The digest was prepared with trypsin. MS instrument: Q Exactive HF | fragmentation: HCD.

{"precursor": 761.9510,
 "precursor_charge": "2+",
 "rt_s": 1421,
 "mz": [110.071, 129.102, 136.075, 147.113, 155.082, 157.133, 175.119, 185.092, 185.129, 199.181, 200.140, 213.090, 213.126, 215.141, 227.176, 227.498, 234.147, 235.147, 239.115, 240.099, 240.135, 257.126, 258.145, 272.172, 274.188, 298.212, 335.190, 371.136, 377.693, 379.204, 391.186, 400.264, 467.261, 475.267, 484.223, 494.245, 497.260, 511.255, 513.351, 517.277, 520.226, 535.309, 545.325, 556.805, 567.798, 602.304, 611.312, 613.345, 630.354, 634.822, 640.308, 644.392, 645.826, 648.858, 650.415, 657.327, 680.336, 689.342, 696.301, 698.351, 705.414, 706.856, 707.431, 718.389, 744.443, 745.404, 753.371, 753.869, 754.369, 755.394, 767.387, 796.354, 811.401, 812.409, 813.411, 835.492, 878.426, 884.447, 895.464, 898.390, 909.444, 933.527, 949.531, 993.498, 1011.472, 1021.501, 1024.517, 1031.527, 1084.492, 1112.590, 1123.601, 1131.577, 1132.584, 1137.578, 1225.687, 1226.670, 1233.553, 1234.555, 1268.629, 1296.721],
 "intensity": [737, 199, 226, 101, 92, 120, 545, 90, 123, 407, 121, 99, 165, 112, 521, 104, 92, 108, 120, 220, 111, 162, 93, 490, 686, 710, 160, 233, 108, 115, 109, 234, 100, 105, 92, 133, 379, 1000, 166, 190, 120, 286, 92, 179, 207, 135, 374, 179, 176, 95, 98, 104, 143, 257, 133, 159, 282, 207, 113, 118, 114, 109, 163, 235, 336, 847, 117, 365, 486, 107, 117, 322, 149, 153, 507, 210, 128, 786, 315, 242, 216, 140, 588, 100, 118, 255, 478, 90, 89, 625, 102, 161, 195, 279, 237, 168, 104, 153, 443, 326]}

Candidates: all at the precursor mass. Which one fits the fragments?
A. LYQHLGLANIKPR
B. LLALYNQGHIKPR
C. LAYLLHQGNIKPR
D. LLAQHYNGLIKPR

Answer: B

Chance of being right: 99%
Labelled peaks: 175.119 -> y(1) | 272.172 -> y(2) | 400.264 -> y(3) | 513.351 -> y(4) | 650.415 -> y(5) | 707.431 -> y(6) | 835.492 -> y(7) | 949.531 -> y(8) | 475.267 -> y(8)++ | 1112.590 -> y(9) | 556.805 -> y(9)++ | 1225.687 -> y(10) | 613.345 -> y(10)++ | 1296.721 -> y(11) | 648.858 -> y(11)++ | 705.414 -> y(12)++ | 227.176 -> b(2) | 298.212 -> b(3) | 497.260 -> b(9)-NH3++ | 199.181 -> a(2) | 110.071 -> imm(H) | 136.075 -> imm(Y)